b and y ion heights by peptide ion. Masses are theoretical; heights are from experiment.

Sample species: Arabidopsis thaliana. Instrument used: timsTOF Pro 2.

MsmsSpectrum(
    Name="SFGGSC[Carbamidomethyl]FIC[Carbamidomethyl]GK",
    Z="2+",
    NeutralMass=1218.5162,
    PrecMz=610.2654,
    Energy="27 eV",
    peakList=[(477.249, 68, "y4"), (624.317, 86, "y5"), (784.348, 100, "y6"), (856.366, 70, "b8"), (871.380, 17, "y7"), (928.402, 95, "y8"), (985.423, 46, "y9")]
)

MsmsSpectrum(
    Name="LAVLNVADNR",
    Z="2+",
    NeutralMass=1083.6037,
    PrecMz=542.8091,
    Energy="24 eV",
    peakList=[(284.197, 30, "b3"), (289.162, 22, "y2"), (397.281, 12, "b4"), (404.189, 9, "y3"), (475.226, 41, "y4"), (511.324, 17, "b5"), (574.294, 40, "y5"), (610.392, 37, "b6"), (681.429, 21, "b7"), (688.337, 71, "y6"), (796.456, 6, "b8"), (801.421, 100, "y7"), (900.490, 17, "y8"), (971.527, 18, "y9")]
)

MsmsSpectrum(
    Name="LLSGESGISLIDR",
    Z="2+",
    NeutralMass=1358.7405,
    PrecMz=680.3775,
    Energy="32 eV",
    peakList=[(227.175, 62, "b2"), (500.271, 64, "b5"), (603.346, 72, "y5"), (773.452, 67, "y7"), (860.484, 100, "y8"), (1046.548, 69, "y10"), (1133.580, 27, "y11")]
)

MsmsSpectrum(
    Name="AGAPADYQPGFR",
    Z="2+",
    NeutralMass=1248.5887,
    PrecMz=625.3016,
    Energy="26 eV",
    peakList=[(297.156, 81, "b4"), (368.193, 77, "b5"), (379.209, 11, "y3"), (476.262, 58, "y4"), (483.220, 61, "b6"), (604.320, 56, "y5"), (646.283, 21, "b7"), (767.383, 42, "y6"), (774.342, 21, "b8"), (882.410, 100, "y7"), (953.448, 44, "y8"), (1050.500, 62, "y9")]
)

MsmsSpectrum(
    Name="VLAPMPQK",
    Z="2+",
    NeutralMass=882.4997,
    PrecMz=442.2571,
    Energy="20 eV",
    peakList=[(213.160, 42, "b2"), (372.224, 61, "y3"), (503.265, 66, "y4"), (600.317, 42, "y5"), (671.354, 100, "y6"), (784.439, 30, "y7")]
)

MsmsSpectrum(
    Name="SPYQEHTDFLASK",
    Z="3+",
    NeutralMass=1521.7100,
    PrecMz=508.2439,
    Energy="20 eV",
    peakList=[(234.145, 56, "y2"), (669.820, 100, "y11^2+"), (680.361, 30, "y6"), (718.346, 30, "y12^2+"), (781.409, 57, "y7"), (1047.510, 72, "y9")]
)

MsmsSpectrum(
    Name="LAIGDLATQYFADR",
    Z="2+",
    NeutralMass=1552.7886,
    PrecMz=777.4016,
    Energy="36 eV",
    peakList=[(355.234, 38, "b4"), (508.251, 50, "y4"), (583.345, 56, "b6"), (671.315, 40, "y5"), (799.373, 100, "y6"), (900.421, 75, "y7"), (971.458, 83, "y8"), (1084.542, 62, "y9"), (1199.569, 33, "y10"), (1256.591, 41, "y11"), (1369.675, 27, "y12"), (1440.712, 6, "y13")]
)